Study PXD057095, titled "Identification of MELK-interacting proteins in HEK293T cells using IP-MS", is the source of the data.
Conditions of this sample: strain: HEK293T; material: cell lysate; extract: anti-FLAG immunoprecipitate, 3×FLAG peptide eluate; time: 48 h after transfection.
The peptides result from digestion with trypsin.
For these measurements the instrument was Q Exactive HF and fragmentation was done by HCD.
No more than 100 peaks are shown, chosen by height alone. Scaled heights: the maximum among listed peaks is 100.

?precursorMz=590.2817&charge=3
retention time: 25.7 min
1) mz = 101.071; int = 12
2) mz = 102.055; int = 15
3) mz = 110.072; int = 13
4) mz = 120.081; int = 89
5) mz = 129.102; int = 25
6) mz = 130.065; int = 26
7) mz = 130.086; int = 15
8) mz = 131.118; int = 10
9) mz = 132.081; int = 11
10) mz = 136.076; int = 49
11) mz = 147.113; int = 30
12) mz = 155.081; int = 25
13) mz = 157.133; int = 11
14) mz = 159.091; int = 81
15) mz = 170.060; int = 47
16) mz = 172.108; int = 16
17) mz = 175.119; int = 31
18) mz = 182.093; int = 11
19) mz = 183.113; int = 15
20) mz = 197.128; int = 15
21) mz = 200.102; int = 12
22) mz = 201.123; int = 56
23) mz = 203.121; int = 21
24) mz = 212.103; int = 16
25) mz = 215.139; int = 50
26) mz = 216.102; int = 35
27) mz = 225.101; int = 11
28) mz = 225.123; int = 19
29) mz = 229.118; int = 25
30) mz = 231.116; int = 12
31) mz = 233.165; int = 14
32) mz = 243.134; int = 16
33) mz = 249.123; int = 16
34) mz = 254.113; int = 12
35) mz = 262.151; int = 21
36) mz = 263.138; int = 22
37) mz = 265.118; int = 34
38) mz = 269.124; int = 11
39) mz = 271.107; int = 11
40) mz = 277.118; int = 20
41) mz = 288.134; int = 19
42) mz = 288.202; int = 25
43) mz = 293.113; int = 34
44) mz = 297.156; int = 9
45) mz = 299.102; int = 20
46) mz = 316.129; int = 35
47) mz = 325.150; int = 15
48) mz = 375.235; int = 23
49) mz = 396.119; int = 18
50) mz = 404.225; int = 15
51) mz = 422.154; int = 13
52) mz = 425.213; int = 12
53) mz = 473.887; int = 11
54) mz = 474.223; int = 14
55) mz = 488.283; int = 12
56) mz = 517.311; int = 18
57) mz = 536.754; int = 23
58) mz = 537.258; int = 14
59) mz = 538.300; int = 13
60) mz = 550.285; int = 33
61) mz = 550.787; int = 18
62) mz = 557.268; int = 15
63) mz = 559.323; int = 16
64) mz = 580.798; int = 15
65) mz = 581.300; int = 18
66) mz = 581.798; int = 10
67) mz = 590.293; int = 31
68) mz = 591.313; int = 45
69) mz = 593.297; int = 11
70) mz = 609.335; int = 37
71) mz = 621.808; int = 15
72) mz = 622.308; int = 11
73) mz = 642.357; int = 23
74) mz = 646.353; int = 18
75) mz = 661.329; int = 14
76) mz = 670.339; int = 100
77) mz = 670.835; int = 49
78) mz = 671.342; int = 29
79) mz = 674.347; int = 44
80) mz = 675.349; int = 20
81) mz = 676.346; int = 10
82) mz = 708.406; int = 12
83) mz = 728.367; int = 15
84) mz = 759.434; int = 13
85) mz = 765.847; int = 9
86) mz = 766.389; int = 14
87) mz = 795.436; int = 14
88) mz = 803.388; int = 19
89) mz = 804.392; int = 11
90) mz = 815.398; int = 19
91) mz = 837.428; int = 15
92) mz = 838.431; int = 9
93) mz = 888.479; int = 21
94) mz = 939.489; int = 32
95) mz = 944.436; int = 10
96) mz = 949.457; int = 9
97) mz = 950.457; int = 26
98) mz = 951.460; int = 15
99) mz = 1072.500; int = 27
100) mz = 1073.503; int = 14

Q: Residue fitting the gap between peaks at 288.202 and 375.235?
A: The two peaks differ by 87.033; this matches serine (S), residue mass 87.032.

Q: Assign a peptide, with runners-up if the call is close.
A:
  WENPGLGAESHTDSLR (0.99)

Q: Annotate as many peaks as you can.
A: 670.34 = y13++ | 159.09 = immonium W | 670.84 = y13++ isotope | 316.13 = b2+ | 175.12 = y1+ | 671.34 = y13++ 2nd isotope | 1072.50 = y10+ | 288.20 = y2+ | 375.24 = y3+ | 536.75 = y10++ | 815.40 = y7+ | 288.13 = a2+ | 621.81 = y12++ | 102.06 = immonium E | 728.37 = y6+ | 537.26 = y10++ isotope | 661.33 = y13-H2O++ | 1073.50 = y10+ isotope | 110.07 = immonium H | 622.31 = y12++ isotope | 593.30 = y11++ | 269.12 = internal-NPG | 944.44 = y8+